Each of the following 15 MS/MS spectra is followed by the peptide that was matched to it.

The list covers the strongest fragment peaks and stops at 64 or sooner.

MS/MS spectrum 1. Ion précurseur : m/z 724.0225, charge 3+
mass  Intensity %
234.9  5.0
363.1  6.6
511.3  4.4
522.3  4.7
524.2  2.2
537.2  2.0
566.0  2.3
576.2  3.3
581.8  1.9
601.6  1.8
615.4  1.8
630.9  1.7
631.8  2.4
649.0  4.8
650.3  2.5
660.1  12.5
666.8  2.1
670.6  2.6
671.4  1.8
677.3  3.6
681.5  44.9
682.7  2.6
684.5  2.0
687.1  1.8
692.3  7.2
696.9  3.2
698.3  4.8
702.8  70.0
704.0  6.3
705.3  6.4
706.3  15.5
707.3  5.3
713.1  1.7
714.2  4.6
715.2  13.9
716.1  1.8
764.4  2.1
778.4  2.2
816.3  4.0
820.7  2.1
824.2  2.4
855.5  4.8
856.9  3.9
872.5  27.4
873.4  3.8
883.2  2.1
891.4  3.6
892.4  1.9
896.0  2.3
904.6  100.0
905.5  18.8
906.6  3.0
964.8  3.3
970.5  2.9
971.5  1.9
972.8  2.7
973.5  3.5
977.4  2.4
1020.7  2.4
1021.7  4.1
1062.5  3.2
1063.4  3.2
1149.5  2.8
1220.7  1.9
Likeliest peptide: GAPHPASVVM(ox)ADAWNKPYSR [very high, 99%]
Chemical formula: C96H144N28O28S
Precursor error: +1.4 ppm
Cleavages seen: 7 of 19
Species: Ceratopteris richardii
Peaks accounted for: 522.3: y4, 764.4: y6, 904.6: y16 2+, 681.5: y18 3+, 363.1: b4, 816.3: b9, 1149.5: b12, 1220.7: b13, 660.1: b19-H2O 3+

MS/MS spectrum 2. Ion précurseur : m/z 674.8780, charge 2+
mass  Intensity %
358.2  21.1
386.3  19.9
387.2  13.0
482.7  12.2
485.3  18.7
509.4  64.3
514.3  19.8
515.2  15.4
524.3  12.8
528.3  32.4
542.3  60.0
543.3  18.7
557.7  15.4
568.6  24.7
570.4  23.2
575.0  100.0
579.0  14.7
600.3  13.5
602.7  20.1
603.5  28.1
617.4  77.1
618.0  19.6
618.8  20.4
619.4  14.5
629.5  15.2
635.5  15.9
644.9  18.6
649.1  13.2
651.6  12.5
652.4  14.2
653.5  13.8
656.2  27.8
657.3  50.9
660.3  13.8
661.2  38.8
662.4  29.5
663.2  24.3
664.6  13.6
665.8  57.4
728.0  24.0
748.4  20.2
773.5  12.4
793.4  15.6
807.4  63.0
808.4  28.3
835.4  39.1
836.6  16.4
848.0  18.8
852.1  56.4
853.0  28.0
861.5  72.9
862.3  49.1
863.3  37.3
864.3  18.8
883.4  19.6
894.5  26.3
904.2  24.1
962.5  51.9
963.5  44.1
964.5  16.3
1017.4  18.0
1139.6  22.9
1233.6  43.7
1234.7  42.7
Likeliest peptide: LLDISPPVGAGNVP [high, 90%]
Chemical formula: C61H101N15O19
Precursor error: +1.2 ppm
Cleavages seen: 5 of 13
Species: Ceratopteris richardii
Peaks accounted for: 386.3: y4, 807.4: y9, 894.5: y10, 542.3: b5, 835.4: b8, 1233.6: b13, 524.3: b5-H2O, 514.3: y6 or a5, 665.8: precursor-H2O 2+, 543.3: b5 isotope, 808.4: y9 isotope, 836.6: b8 isotope, 1234.7: b13 isotope

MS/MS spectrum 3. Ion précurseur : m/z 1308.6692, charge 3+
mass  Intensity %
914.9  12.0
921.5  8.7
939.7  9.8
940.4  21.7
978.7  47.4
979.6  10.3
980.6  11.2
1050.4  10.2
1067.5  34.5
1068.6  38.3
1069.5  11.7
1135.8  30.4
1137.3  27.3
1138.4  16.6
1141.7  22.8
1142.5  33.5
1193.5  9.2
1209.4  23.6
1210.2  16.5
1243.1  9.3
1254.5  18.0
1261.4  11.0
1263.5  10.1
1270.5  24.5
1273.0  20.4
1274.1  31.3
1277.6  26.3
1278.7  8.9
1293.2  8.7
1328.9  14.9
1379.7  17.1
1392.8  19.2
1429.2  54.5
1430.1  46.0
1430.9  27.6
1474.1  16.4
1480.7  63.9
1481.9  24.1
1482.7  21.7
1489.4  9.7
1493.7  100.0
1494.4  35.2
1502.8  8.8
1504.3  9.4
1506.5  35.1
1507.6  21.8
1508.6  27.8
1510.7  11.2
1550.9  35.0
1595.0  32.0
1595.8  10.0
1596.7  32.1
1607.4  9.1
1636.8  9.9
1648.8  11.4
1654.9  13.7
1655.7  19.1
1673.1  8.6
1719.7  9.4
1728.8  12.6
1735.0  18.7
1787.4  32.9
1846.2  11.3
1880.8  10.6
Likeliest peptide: LAGLNPFLIQPLTEFPM(ox)TSELDPLEYGPSTSTITSK [high, 90%]
Chemical formula: C178H279N39O58S
Precursor error: +1.4 ppm
Cleavages seen: 12 of 35
Species: Ceratopteris richardii
Peaks accounted for: 978.7: y10, 1141.7: y11, 1270.5: y12, 1480.7: y14, 1135.8: y21 2+, 1209.4: y22 2+, 1429.2: y26 2+, 1728.8: y31 2+, 939.7: b9, 1067.5: b10, 1277.6: b12, 1654.9: b15, 1474.1: b26 2+, 1550.9: b28 2+, 1846.2: b34 2+, 1050.4: b10-NH3, 1636.8: b15-H2O, 921.5: y9 or b9-H2O, 979.6: y10 isotope, 1278.7: b12 isotope

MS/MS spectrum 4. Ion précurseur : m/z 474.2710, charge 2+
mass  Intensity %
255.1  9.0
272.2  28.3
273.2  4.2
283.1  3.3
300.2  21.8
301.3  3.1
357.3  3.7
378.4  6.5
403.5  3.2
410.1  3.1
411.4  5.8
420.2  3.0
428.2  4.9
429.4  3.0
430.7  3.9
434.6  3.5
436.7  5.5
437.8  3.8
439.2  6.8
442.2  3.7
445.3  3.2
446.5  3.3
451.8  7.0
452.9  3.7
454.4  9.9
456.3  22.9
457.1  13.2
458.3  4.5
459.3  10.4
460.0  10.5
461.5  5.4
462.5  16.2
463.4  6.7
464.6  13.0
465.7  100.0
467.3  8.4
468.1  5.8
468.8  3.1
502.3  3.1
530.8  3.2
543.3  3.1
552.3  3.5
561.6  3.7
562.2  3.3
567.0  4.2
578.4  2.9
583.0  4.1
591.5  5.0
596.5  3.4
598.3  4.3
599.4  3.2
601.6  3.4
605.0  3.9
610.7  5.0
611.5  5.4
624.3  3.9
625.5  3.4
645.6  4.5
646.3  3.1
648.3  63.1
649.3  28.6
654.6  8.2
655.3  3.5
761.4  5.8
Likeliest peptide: WLGPISFK [very high, 99%]
Chemical formula: C48H70N10O10
Precursor error: -0.2 ppm
Cleavages seen: 3 of 7
Species: Ceratopteris richardii
Peaks accounted for: 648.3: y6, 761.4: y7, 300.2: b2, 357.3: b3, 272.2: a2, 465.7: precursor-H2O 2+, 649.3: y6 isotope

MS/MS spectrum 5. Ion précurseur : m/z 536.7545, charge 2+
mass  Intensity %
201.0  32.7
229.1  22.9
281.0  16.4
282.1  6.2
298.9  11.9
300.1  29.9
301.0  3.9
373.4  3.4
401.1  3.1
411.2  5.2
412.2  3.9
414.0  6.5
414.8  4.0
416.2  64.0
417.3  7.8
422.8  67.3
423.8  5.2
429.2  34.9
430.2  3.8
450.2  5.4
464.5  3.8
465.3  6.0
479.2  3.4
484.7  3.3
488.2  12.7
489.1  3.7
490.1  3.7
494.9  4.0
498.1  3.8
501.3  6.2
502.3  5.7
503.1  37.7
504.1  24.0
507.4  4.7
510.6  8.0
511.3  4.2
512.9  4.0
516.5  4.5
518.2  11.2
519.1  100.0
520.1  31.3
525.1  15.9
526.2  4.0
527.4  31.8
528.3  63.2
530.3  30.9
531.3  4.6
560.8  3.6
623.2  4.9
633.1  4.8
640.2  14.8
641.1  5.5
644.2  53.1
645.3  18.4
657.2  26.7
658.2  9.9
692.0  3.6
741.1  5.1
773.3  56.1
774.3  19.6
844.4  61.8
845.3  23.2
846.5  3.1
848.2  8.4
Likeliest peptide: DLAENNPGSR [very high, 99%]
Chemical formula: C42H69N15O18
Precursor error: -0.0 ppm
Cleavages seen: 6 of 9
Species: Ceratopteris richardii
Peaks accounted for: 416.2: y4, 530.3: y5, 644.2: y6, 773.3: y7, 844.4: y8, 422.8: y8 2+, 479.2: y9 2+, 229.1: b2, 300.1: b3, 429.2: b4, 657.2: b6, 411.2: b4-H2O, 640.2: b6-NH3, 201.0: a2, 401.1: a4, 527.4: precursor-H2O 2+, 417.3: y4 isotope, 430.2: b4 isotope, 531.3: y5 isotope, 641.1: b6-NH3 isotope, 645.3: y6 isotope, 658.2: b6 isotope, 774.3: y7 isotope, 845.3: y8 isotope

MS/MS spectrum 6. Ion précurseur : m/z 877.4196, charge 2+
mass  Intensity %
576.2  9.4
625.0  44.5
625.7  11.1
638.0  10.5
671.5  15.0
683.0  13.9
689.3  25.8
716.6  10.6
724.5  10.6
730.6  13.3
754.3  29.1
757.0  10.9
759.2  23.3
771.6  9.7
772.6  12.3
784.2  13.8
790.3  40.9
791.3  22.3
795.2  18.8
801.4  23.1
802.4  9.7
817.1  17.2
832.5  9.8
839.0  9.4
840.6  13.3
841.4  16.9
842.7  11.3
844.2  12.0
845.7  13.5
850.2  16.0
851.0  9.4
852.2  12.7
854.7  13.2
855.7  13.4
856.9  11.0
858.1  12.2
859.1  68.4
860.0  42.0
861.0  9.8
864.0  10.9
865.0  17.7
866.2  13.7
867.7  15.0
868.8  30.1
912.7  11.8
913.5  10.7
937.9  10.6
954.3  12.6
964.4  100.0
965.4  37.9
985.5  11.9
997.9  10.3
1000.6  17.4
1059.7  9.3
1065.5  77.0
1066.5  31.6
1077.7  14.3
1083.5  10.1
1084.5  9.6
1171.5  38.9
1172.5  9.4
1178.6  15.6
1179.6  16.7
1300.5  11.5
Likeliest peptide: ALM(ox)DEITPIATDEYR [very high, 99%]
Chemical formula: C75H120N18O28S
Precursor error: +0.4 ppm
Cleavages seen: 4 of 14
Species: Ceratopteris richardii
Peaks accounted for: 754.3: y6, 964.4: y8, 1065.5: y9, 1178.6: y10, 576.2: b5, 689.3: b6, 790.3: b7, 1000.6: b9, 868.8: precursor-H2O 2+, 791.3: b7 isotope, 965.4: y8 isotope, 1066.5: y9 isotope

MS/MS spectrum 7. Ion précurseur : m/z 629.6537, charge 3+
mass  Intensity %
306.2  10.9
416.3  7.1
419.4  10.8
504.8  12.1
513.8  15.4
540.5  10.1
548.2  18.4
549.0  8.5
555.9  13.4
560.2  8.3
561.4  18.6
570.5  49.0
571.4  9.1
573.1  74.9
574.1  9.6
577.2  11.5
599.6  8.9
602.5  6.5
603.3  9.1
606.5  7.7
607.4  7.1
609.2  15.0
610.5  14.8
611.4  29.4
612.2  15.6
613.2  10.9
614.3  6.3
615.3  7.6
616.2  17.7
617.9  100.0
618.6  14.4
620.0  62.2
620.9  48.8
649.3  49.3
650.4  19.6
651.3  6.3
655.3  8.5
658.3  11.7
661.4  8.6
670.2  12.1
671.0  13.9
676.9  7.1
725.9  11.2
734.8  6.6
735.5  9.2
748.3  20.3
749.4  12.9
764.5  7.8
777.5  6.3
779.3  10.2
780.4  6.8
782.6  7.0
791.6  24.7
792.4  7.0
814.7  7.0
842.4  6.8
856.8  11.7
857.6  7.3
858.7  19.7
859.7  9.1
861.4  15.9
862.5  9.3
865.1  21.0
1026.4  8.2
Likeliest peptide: GTTDC(cam)LGHIALVTELMR [very high, 99%]
Chemical formula: C79H135N23O26S2
Precursor error: +0.1 ppm
Cleavages seen: 11 of 16
Species: Ceratopteris richardii
Peaks accounted for: 306.2: y2, 419.4: y3, 548.2: y4, 649.3: y5, 748.3: y6, 861.4: y7, 676.9: y12 2+, 814.7: y14 2+, 865.1: y15 2+, 577.2: y15 3+, 842.4: b8, 1026.4: b10, 513.8: b10 2+, 570.5: b11 2+, 620.0: b12 2+, 670.2: b13 2+, 734.8: b14 2+, 791.6: b15 2+, 856.8: b16 2+, 561.4: b11-H2O 2+, 725.9: b14-H2O 2+, 650.4: y5 isotope, 862.5: y7 isotope

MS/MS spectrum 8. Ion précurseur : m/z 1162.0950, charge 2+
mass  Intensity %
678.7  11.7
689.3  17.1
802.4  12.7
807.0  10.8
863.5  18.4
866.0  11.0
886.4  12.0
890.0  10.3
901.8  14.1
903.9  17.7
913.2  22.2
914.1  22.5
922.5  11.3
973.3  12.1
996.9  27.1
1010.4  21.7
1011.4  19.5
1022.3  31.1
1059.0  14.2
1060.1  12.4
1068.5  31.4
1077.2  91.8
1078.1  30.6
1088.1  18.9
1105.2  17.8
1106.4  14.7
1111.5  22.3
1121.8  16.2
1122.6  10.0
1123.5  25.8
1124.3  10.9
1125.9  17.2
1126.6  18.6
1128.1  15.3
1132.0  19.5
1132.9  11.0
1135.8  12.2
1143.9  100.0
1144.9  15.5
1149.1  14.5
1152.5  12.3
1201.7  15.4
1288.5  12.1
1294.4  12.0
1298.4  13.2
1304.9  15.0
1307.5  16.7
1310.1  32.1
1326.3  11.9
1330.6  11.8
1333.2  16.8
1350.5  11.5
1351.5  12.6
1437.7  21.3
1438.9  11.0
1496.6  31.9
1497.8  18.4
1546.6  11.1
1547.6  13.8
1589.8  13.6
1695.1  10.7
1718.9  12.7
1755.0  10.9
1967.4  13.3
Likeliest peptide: AVPVSVDAFSNILFSSGTTGEPK [high, 90%]
Chemical formula: C104H163N25O35
Precursor error: +0.5 ppm
Cleavages seen: 7 of 22
Species: Ceratopteris richardii
Peaks accounted for: 689.3: y7, 863.5: y9, 1010.4: y10, 1123.5: y11, 1437.7: y14, 1077.2: y21 2+, 1126.6: y22 2+, 886.4: b9, 1124.3: y11 isotope, 1438.9: y14 isotope

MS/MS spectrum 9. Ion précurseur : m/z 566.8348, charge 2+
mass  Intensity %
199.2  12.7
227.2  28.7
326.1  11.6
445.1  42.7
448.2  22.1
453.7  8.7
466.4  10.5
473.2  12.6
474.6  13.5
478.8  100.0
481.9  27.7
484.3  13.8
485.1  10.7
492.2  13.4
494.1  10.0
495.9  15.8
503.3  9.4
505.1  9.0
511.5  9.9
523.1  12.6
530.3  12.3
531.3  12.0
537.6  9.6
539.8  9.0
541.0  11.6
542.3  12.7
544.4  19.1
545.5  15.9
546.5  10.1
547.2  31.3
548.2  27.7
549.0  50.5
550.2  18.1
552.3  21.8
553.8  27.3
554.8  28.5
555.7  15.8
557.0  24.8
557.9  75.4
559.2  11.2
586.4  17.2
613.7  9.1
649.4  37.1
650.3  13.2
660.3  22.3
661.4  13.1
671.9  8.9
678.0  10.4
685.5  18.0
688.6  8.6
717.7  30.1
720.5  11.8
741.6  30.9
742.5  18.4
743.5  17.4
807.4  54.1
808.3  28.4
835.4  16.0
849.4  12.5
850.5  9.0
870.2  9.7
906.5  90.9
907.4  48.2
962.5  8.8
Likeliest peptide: ILVFLVEDGK [very high, 99%]
Chemical formula: C54H89N11O15
Precursor error: +1.0 ppm
Cleavages seen: 5 of 9
Species: Ceratopteris richardii
Peaks accounted for: 448.2: y4, 547.2: y5, 660.3: y6, 807.4: y7, 906.5: y8, 453.7: y8 2+, 227.2: b2, 326.1: b3, 473.2: b4, 586.4: b5, 685.5: b6, 199.2: a2, 557.9: precursor-H2O 2+, 808.3: y7 isotope, 907.4: y8 isotope

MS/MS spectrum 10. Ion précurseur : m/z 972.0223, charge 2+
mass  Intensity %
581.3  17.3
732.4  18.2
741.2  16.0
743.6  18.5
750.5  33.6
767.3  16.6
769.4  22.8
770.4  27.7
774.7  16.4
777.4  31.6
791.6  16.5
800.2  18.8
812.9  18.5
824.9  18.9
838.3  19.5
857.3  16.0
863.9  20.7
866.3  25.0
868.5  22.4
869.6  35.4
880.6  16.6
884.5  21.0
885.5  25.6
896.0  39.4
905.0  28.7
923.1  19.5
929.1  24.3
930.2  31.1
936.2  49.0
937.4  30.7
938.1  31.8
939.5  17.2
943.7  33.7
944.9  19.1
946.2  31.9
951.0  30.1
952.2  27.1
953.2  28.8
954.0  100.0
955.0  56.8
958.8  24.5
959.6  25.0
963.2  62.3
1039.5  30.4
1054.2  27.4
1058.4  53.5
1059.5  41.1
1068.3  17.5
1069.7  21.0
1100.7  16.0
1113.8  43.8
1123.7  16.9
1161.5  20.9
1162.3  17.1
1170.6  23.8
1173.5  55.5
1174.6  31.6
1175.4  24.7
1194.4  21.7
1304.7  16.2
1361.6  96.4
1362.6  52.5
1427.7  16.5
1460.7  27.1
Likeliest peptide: IALALVGMDPTQQTQIDK as its M+1 isotope [high, 85%]
Chemical formula: C84H144N22O28S
Cleavages seen: 6 of 17
Peaks accounted for: 732.4: y6, 1058.4: y9, 1173.5: y10, 1304.7: y11, 1361.6: y12, 1460.7: y13, 581.3: b6, 769.4: b8, 884.5: b9, 1059.5: y9 isotope, 1174.6: y10 isotope, 1362.6: y12 isotope

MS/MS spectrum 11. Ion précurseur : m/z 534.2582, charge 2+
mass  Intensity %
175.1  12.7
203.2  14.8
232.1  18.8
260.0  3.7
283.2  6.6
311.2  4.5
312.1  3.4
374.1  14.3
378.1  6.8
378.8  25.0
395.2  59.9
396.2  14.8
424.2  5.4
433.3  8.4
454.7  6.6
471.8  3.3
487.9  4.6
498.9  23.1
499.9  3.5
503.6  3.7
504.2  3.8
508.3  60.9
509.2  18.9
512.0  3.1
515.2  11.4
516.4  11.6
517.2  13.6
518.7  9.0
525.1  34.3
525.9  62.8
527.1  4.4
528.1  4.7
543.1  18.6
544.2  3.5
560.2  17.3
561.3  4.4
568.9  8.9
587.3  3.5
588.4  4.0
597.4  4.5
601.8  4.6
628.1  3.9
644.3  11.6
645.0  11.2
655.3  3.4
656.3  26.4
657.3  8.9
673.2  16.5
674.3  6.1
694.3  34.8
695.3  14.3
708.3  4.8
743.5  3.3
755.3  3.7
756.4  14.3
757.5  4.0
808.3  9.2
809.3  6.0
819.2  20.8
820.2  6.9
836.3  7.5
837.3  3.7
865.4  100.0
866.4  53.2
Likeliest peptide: AMGNWLYGR [very high, 99%]
Chemical formula: C48H70N14O12S
Precursor error: +0.0 ppm
Cleavages seen: 7 of 8
Peaks accounted for: 395.2: y3, 508.3: y4, 694.3: y5, 808.3: y6, 865.4: y7, 433.3: y7 2+, 498.9: y8 2+, 203.2: b2, 260.0: b3, 374.1: b4, 560.2: b5, 673.2: b6, 836.3: b7, 378.1: y3-NH3, 543.1: b5-NH3, 655.3: b6-H2O, 656.3: b6-NH3, 175.1: y1 or a2, 232.1: y2 or a3, 525.1: precursor-H2O 2+, 396.2: y3 isotope, 509.2: y4 isotope, 544.2: b5-NH3 isotope, 561.3: b5 isotope, 657.3: b6-NH3 isotope, 674.3: b6 isotope, 695.3: y5 isotope, 809.3: y6 isotope, 837.3: b7 isotope, 866.4: y7 isotope

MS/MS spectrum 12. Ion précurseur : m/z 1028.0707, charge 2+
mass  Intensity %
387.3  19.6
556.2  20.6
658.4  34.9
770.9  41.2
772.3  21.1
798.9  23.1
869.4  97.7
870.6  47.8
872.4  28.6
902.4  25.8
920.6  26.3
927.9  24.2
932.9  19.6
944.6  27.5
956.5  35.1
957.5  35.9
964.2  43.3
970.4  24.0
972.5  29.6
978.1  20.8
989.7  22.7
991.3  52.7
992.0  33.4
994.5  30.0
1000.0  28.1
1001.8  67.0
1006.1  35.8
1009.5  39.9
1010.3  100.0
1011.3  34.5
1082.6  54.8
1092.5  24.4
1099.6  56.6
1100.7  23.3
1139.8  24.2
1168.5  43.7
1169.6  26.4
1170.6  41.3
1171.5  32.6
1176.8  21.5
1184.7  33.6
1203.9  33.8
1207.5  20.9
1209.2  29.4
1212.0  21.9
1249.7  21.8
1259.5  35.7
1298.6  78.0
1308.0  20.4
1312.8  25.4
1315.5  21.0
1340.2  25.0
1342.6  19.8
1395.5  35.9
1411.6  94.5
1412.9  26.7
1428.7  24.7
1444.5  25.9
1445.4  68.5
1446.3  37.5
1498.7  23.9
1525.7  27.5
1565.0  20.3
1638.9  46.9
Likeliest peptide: SSLATAIIQATEPELILER [very high, 99%]
Chemical formula: C90H155N23O31
Precursor error: +0.4 ppm
Cleavages seen: 9 of 18
Species: Ceratopteris richardii
Peaks accounted for: 772.3: y6, 869.4: y7, 1099.6: y9, 1170.6: y10, 1298.6: y11, 1411.6: y12, 798.9: y14 2+, 956.5: b10, 1525.7: b15, 1638.9: b16, 870.6: y7 isotope, 1100.7: y9 isotope, 1171.5: y10 isotope

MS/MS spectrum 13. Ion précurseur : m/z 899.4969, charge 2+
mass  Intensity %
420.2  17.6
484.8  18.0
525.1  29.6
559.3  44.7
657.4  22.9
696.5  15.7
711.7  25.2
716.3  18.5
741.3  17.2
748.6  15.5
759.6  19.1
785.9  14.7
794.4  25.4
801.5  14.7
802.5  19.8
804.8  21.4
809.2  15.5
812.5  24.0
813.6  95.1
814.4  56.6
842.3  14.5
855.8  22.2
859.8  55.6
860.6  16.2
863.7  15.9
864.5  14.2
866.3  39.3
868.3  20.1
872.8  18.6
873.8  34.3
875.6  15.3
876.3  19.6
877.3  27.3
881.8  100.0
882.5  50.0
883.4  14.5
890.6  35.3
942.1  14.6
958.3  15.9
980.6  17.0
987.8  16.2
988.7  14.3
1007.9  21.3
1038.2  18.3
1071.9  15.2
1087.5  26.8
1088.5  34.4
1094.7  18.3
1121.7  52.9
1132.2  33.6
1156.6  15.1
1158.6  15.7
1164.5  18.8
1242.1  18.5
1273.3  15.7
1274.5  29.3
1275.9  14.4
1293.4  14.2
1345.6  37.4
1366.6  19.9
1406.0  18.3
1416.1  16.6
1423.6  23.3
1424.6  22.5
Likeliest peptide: ATPLAAWTNALELASLR [very high, 99%]
Chemical formula: C81H132N22O24
Precursor error: +0.4 ppm
Cleavages seen: 7 of 16
Species: Ceratopteris richardii
Peaks accounted for: 559.3: y5, 801.5: y7, 1087.5: y10, 813.6: y15 2+, 525.1: b6, 812.5: b8, 1423.6: b14, 794.4: b8-H2O, 890.6: precursor-H2O 2+, 1424.6: b14 isotope

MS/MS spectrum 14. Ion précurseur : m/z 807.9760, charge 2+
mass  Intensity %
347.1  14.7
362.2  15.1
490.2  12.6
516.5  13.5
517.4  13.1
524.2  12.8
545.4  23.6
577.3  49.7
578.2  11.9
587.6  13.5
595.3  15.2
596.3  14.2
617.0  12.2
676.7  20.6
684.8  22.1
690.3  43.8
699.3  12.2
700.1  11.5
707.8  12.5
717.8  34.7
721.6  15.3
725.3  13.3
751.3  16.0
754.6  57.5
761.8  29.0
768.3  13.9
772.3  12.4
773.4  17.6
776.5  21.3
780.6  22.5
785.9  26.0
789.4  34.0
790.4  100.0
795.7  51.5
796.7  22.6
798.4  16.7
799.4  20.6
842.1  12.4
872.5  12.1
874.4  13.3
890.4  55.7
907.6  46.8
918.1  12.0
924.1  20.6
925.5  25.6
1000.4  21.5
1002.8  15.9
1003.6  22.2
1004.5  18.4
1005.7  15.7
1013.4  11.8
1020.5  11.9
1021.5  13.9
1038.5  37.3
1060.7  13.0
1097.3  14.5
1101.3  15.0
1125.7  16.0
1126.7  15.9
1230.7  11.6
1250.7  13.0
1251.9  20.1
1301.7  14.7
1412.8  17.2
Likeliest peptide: LSIAQVLTVLSQSQK [very high, 99%]
Chemical formula: C71H127N19O23
Precursor error: +1.4 ppm
Cleavages seen: 10 of 14
Species: Ceratopteris richardii
Peaks accounted for: 362.2: y3, 490.2: y4, 577.3: y5, 690.3: y6, 789.4: y7, 890.4: y8, 1003.6: y9, 1230.7: y11, 1301.7: y12, 707.8: y13 2+, 725.3: b7, 925.5: b9, 1038.5: b10, 1125.7: b11, 772.3: y7-NH3, 595.3: b6-NH3, 907.6: b9-H2O, 1020.5: b10-H2O, 1021.5: b10-NH3, 578.2: y5 isotope

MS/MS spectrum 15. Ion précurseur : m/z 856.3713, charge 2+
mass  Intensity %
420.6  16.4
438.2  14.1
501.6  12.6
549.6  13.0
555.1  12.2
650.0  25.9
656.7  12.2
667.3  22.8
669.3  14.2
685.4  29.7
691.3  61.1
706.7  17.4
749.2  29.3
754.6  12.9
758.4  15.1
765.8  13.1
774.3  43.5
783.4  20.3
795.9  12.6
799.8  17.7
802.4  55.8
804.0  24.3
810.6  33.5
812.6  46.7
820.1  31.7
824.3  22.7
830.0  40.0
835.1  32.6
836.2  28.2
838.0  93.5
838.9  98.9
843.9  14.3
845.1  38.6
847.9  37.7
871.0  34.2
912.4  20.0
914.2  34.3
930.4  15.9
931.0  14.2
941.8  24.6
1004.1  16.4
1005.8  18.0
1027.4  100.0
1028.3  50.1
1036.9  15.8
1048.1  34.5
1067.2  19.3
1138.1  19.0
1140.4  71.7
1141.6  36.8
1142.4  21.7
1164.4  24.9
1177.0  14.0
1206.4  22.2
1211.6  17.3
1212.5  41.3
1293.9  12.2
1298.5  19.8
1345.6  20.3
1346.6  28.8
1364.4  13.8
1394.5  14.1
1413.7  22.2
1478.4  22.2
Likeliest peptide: DALNSAIDEEM(ox)SADSK [very high, 99%]
Chemical formula: C67H110N18O32S
Precursor error: +1.5 ppm
Cleavages seen: 8 of 15
Species: Ceratopteris richardii
Peaks accounted for: 783.4: y7, 912.4: y8, 1027.4: y9, 1140.4: y10, 1211.6: y11, 1298.5: y12, 650.0: y12 2+, 706.7: y13 2+, 685.4: b7, 1478.4: b14, 555.1: b6-NH3, 667.3: b7-H2O, 1345.6: b13-H2O, 1346.6: b13-NH3, 1028.3: y9 isotope, 1141.6: y10 isotope

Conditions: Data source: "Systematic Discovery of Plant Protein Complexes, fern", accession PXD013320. This one is from Ceratopteris richardii. Native protein complexes of fern (Ceratopteris richardii) frond extract were separated by size exclusion chromatography to profile co-fractionating proteins. Runs are consecutive fractions of a single separation, with no treatment comparison. Cleavage enzyme: trypsin. Acquisition instrument: Orbitrap Fusion. Fragment tolerance: 0.5 m/z.